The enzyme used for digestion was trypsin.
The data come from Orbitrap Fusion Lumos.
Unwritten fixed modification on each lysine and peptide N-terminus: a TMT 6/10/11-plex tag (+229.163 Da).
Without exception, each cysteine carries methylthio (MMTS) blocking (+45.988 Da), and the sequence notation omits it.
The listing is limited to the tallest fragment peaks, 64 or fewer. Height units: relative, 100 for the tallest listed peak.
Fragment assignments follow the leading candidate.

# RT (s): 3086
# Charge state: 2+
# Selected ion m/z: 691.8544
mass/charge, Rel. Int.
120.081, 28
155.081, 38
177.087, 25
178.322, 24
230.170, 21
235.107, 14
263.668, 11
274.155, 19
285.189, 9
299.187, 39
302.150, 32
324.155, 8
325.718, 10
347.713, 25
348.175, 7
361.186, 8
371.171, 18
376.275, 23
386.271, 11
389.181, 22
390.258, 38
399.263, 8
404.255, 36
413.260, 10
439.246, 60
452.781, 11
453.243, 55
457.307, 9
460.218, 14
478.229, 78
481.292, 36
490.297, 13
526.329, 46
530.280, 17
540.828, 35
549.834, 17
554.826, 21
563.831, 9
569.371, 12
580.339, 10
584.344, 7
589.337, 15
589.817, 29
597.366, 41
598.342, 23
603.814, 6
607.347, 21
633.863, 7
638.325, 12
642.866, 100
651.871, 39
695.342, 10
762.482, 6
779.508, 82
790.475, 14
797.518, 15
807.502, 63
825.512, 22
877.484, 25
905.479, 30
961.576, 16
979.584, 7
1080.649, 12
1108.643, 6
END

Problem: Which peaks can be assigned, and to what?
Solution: 177.09 -> y(2) +SA; 324.16 -> y(3) +F; 478.23 -> y(5) +PG; 386.27 -> b(1) +R; 457.31 -> b(2) +A; 695.34 -> b(4) +S[Phospho]A; 905.48 -> b(6) +PL; 453.24 -> b(6)(2+); 530.28 -> b(8)(2+) +PG; 603.81 -> b(9)(2+) +F; 460.22 -> y(5)-H2O; 526.33 -> b(3)-H3PO4; 597.37 -> b(4)-H3PO4; 347.71 -> b(5)-H3PO4(2+); 807.50 -> b(6)-H3PO4; 404.26 -> b(6)-H3PO4(2+); 452.78 -> b(7)-H3PO4(2+); 961.58 -> b(8)-H3PO4; 481.29 -> b(8)-H3PO4(2+); 1108.64 -> b(9)-H3PO4; 554.83 -> b(9)-H3PO4(2+); 598.34 -> b(10)-H3PO4(2+); 638.33 -> b(10)-H2O(2+); 877.48 -> a(6); 642.87 -> p-H3PO4(2+); 155.08 -> internal PG; 235.11 -> internal FS; 302.15 -> internal PGF; 389.18 -> internal PGFS; 120.08 -> immonium F; 230.17 -> cleaved tag

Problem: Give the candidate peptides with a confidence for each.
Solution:
* RAS[Phospho]APLPGFSA | confident, 99%

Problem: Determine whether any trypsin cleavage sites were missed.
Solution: After R1; 1 in total.

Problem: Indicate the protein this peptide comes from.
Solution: Heat shock protein beta-6 (Hspb6, Q5EBG6), residues 14 to 24.

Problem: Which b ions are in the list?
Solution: b1, b2, b4, b6, b8 and b9.

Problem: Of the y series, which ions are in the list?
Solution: y2, y3 and y5.